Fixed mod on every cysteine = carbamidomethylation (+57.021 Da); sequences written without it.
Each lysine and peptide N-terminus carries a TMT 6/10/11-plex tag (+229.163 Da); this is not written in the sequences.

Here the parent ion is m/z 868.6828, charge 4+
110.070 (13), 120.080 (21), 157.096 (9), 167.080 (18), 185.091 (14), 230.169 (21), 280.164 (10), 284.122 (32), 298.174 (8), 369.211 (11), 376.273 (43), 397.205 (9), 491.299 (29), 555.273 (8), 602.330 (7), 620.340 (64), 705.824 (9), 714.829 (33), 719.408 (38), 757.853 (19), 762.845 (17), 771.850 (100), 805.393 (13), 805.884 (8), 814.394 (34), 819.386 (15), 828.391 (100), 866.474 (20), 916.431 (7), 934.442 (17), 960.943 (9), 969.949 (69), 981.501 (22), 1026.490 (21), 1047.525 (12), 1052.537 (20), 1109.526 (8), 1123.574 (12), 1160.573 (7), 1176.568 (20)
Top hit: unassigned
Neutral mass: 3470.702 Da

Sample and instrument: Digestion enzyme: trypsin. Ion dissociation was performed by HCD.